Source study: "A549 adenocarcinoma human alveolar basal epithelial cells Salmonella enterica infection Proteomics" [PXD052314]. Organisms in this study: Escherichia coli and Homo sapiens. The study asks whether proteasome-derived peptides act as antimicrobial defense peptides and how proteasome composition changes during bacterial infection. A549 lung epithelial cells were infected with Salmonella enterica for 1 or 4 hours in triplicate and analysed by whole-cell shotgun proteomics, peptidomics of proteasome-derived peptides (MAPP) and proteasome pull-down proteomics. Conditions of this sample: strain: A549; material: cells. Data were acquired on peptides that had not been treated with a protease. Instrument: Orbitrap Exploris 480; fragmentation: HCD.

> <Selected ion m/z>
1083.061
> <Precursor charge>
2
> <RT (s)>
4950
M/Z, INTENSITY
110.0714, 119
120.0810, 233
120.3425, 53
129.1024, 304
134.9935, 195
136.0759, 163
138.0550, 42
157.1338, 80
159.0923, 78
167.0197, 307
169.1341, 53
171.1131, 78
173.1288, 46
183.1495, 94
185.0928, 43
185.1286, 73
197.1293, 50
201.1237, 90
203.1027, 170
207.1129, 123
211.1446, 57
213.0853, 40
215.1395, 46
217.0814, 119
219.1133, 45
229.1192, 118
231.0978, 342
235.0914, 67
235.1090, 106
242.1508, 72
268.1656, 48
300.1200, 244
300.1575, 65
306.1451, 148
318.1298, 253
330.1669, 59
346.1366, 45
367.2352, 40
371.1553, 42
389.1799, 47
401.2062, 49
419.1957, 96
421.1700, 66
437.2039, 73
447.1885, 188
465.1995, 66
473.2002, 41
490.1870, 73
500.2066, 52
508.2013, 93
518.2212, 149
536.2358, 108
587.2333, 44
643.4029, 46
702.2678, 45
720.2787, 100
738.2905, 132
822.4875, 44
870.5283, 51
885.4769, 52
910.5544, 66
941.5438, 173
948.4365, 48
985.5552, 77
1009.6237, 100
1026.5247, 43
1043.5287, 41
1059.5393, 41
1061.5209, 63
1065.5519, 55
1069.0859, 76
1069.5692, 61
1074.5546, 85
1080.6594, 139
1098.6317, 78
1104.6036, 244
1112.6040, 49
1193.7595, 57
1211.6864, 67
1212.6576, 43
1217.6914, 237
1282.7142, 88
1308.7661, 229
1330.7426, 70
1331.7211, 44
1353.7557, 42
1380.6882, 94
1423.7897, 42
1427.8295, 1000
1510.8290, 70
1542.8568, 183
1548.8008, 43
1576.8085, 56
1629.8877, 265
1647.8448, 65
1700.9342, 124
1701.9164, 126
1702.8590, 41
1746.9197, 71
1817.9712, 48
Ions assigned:
mz,ion
235.0914,y2 +DT
941.5438,y9
1104.6036,y10 +Y
1217.6914,y11 +L
1427.8295,y13 +PI
1542.8568,y14 +D
1629.8877,y15 +S
1700.9342,y16 +A
231.0978,b2 +TE
318.1298,b3 +S
465.1995,b4 +F
536.2358,b5 +A
738.2905,b7 +SD
948.4365,b9 +PI
1061.5209,b10 +L
1380.6882,b12 +YR
1576.8085,b14 +PV
1647.8448,b15 +A
1746.9197,b16 +V
1817.9712,b17 +A
217.0814,y2-H2O
330.1669,y3-H2O
401.2062,y4-H2O
213.0853,b2-H2O
300.1200,b3-H2O
447.1885,b4-H2O
518.2212,b5-H2O
720.2787,b7-H2O
203.1027,a2
437.2039,a4
1548.8008,a14
1074.5546,precursor-NH3++
157.1338,internal AL-CO
169.1341,internal PV-CO
171.1131,internal VA
183.1495,internal PI-CO
185.1286,internal AL
197.1293,internal PV
201.1237,internal LD-CO
207.1129,internal SF-CO
211.1446,internal PI
219.1133,internal FA
229.1192,internal LD
235.1090,internal SF
242.1508,internal AVA
268.1656,internal PVA
300.1575,internal ALD
306.1451,internal SFA
367.2352,internal PVAV
371.1553,internal ASDP
421.1700,internal FASD
120.0810,F immonium
136.0759,Y immonium
Likeliest peptide: TESFASDPILYRPVAVALDT (confidence 0.99)
Formula: C98H153N23O32
Share of listed intensity explained: 65%
Bonds covered: 15 of 19
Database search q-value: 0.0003
Taxon: Homo sapiens
Measured neutral mass: 2164.107 Da
Residues whose order the peaks leave open: T1-E2, P8-I9, P13-V14, D19-T20